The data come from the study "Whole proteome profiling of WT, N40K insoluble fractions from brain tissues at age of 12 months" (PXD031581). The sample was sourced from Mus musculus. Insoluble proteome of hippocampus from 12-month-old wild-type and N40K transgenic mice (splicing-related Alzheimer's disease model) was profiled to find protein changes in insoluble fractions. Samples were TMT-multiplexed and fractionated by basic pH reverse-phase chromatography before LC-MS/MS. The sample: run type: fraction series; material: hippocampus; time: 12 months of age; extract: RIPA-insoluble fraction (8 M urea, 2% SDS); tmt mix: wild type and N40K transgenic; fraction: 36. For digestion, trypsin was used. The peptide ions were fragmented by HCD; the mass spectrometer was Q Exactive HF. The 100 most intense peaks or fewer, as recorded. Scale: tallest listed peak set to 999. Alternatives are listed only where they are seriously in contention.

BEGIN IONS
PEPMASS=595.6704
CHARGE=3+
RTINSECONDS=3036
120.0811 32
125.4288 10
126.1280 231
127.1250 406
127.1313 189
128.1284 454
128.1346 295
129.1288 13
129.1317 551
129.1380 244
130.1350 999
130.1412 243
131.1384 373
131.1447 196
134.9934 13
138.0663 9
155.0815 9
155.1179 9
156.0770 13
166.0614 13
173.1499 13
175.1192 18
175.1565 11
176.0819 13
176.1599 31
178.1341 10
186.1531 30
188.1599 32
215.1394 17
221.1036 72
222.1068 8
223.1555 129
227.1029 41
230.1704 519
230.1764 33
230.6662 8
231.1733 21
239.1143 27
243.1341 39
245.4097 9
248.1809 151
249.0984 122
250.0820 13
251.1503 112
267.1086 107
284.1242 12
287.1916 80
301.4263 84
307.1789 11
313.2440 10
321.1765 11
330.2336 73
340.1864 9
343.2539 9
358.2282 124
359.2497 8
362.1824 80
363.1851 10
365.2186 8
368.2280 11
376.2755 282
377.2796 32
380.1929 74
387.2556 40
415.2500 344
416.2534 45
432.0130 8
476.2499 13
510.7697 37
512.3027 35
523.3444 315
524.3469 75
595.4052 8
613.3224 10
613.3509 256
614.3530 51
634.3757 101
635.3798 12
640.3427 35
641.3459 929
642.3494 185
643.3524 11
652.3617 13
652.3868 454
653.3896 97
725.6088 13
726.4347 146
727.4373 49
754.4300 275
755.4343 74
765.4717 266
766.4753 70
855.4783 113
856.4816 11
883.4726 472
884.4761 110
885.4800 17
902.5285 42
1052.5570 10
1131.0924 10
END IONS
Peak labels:
y1+ +K[+229.1629] 376.2755
y2+ +F 523.3444
y3+ +E 652.3868
y4+ +L 765.4717
y5+ +H 902.5285
b1+ +[+229.1629]-G 287.1916
b2+ +A 358.2282
b3+ +G 415.2500
b4+ +P 512.3027
b5+ +E 641.3459
b6+ +I 754.4300
b7+ +E 883.4726
b8++ +H 510.7697
y1-NH3+ 359.2497
y3-H2O+ 634.3757
a2+ 330.2336
a3+ 387.2556
a5+ 613.3509
a6+ 726.4347
a7+ 855.4783
int GP 155.0815
int EI-CO 215.1394
int HL-CO 223.1555
int PE 227.1029
int EH-CO 239.1143
int EI 243.1341
int EH-H2O 249.0984
int HL 251.1503
int EH 267.1086
int GPE 284.1242
int PEI 340.1864
int IEH-H2O 362.1824
int IEH 380.1929
imm. F 120.0811
cleaved tag 230.1704
reporter ion 126.1280
reporter ion 127.1250
reporter ion 127.1313
reporter ion 128.1284
reporter ion 128.1346
reporter ion 129.1288
reporter ion 129.1317
reporter ion 129.1380
reporter ion 130.1350
reporter ion 130.1412
reporter ion 131.1384
reporter ion 131.1447
cleaved tag isotope 231.1733
int IEH-H2O isotope 363.1851
y1+ isotope 377.2796
b3+ isotope 416.2534
y2+ isotope 524.3469
a5+ isotope 614.3530
y3-H2O+ isotope 635.3798
b5+ isotope 642.3494
b5+ 2nd isotope 643.3524
y3+ isotope 653.3896
a6+ isotope 727.4373
b6+ isotope 755.4343
y4+ isotope 766.4753
a7+ isotope 856.4816
b7+ isotope 884.4761
b7+ 2nd isotope 885.4800
Candidate: [+229.1629]-GAGPEIEHLEFK[+229.1629] (confidence 0.99)
Modifications: a TMT 6/10/11-plex tag on the N-terminus and a TMT 6/10/11-plex tag on K12
Formula: C76[13C]8H131N17[15N]2O23
Precursor error: +1.1 ppm
Backbone bonds with an ion: 11 of 11
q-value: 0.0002
Source protein: Ras-specific guanine nucleotide-releasing factor 1 (Rasgrf1, P27671)
Protein positions: 542-553
Neutral mass: 1783.989 Da